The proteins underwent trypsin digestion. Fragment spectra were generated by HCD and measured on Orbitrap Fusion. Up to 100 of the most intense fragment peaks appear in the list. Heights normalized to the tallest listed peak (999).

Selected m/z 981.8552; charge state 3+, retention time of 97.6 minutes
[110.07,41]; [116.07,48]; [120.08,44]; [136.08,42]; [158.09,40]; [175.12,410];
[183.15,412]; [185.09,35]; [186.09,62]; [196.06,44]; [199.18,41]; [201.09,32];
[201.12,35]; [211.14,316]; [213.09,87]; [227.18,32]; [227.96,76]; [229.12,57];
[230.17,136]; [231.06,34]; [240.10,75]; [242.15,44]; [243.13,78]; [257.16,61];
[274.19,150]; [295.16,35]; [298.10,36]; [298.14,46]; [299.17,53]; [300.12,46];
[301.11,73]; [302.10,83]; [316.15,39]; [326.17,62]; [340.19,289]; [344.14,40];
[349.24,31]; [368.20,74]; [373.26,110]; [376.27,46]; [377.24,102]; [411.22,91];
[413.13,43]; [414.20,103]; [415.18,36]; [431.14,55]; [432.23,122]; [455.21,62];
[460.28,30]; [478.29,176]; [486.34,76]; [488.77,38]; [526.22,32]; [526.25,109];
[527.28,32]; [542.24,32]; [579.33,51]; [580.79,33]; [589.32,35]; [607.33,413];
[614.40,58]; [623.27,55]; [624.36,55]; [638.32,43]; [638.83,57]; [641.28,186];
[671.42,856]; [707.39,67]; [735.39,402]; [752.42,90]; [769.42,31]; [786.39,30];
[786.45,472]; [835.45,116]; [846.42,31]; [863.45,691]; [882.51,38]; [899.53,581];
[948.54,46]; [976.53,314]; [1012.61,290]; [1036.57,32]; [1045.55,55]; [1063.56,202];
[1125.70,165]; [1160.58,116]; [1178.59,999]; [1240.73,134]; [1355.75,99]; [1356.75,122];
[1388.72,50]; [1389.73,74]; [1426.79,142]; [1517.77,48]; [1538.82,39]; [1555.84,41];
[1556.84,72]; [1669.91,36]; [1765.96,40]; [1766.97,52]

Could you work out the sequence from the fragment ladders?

The neutral mass calculated from the precursor m/z 981.8552 and charge 3+ is 2942.544 Da.

We read the y series from the C-terminus, starting from water plus a proton (19.018):
y1 175.12: +156.10 = R
y2 274.19: +99.07 = V
y3 373.26: +99.07 = V
y4 486.34: +113.08 = L/I
y5 614.40: +128.06 = Q
y6 671.42: +57.02 = G
y7 786.45: +115.03 = D
y8 899.53: +113.08 = L/I
y9 1012.61: +113.08 = L/I
y10 1125.70: +113.09 = L/I
y11 1240.73: +115.03 = D
y12 1355.75: +115.02 = D
y13 1426.79: +71.04 = A
y14 1555.84: +129.05 = E
y16 1765.96: +210.12 = a gap that may be L/I + P (this step gives no order)
From the last y ion up to MH+: 1177.59 = an unresolved gap

For the b series, read from the N-terminus and start from a proton (1.007):
b1 377.24: +376.23 = F with the terminal +229.16
b2 478.29: +101.05 = T
b3 607.33: +129.04 = E
b4 735.39: +128.06 = Q
b5 863.45: +128.06 = Q
b6 976.53: +113.08 = L/I
b7 1063.56: +87.03 = S
b8 1178.59: +115.03 = D
b10 1388.72: +210.13 = a gap that may be L/I + P (this step gives no order)
b11 1517.77: +129.05 = E

What the steps support is [TMT6plex]-FTEQQLSD[210.13]EADDLLLDGQLVVR; they leave the rest open. Any L could be I.

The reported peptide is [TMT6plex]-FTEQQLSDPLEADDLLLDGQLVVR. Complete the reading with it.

- PL: calculated 210.137, observed 210.13
Calculated mass 2942.544 Da; observed 2942.544 Da.

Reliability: 99%
Assigned peaks: 1178.59 [b8], 671.42 [y6], 863.45 [b5], 899.53 [y8], 786.45 [y7], 607.33 [b3], 183.15 [int PL-CO], 175.12 [y1], 735.39 [b4], 211.14 [int PL], 976.53 [b6], 1012.61 [y9], 340.19 [int PLE], 1063.56 [b7], 641.28 [int PLEADD], 478.29 [b2], 1125.70 [y10], 274.19 [y2], 1426.79 [y13], 230.17 [cleaved tag], 1240.73 [y11], 1356.75 [y12 isotope], 1160.58 [b8-H2O], 835.45 [a5], 373.26 [y3], 526.25 [int PLEAD], 414.20 [int LDGQ], 377.24 [b1], 1355.75 [y12], 411.22 [int PLEA], 213.09 [int DP], 302.10 [int ADD], 243.13 [int LE], 486.34 [y4], 1389.73 [b10 isotope], 301.11 [int DGQ], 1556.84 [y14 isotope], 707.39 [a4], 186.09 [int GQ], 326.17 [int DPL], 455.21 [int DPLE], 257.16 [y2-NH3], 614.40 [y5], 229.12 [int DL], 1045.55 [b7-H2O], 431.14 [int EADD], 299.17 [int GQL], 1766.97 [y16 isotope], 579.33 [a3], 1388.72 [b10], 1517.77 [b11], 298.14 [int LSD-H2O], 948.54 [a6], 300.12 [int SDP], 120.08 [imm. F], 242.15 [int QL], 199.18 [int LL-CO], 1555.84 [y14], 158.09 [y1-NH3], 1765.96 [y16], 344.14 [int DDL], 316.15 [int LSD], 882.51 [y8-NH3], 415.18 [int ADDL], 589.32 [b3-H2O], 185.09 [int DP-CO], 201.12 [int LS], 231.06 [int DD], 201.09 [int EA], 227.18 [int LL], 769.42 [y7-NH3], 846.42 [b5-NH3], 349.24 [a1], 460.28 [b2-H2O]